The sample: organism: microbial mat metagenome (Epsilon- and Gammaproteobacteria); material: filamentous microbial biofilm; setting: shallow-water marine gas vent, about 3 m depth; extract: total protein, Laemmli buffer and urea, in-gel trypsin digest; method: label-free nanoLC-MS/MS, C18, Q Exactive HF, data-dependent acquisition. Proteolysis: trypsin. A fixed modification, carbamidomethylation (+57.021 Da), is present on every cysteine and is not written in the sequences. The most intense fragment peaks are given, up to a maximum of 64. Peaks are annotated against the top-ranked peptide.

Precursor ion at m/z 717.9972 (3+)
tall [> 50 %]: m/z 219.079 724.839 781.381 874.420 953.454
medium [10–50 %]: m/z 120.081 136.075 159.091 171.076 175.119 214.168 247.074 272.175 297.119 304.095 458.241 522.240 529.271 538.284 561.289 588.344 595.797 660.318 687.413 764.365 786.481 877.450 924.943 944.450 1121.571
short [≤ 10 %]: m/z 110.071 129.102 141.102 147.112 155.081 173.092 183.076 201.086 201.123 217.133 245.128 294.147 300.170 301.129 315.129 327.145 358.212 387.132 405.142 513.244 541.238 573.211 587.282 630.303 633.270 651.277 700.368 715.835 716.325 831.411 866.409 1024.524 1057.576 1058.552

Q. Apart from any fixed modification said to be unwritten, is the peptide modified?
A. No, there is none to report.

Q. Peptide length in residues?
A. Residues: 17.

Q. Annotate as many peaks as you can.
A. 175.119: y1 +R; 529.271: y4 +PQE; 538.284: y8++; 595.797: y9++ +D; 660.318: y10++ +E; 724.839: y11++ +E; 781.381: y12++ +L; 874.420: y13++ +W; 924.943: y14++ +T; 953.454: y15++ +G; 247.074: b2 +DM; 304.095: b3 +G; 405.142: b4 +T; 831.411: y6-NH3; 587.282: y9-NH3++; 715.835: y11-H2O++; 716.325: y11-NH3++; 944.450: y15-H2O++; 387.132: b4-H2O; 573.211: b5-H2O; 219.079: a2; 272.175: WL-CO internal; 300.170: WL internal; 458.241: GTWL internal; 136.075: Y immonium; 159.091: W immonium

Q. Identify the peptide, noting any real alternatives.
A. DMGTWLEEDNIYRPQER
Conf.: secure, 99%
Lower-ranked matches: n/a

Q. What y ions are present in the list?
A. y1, y4, y8, y9, y10, y11, y12, y13, y14 and y15.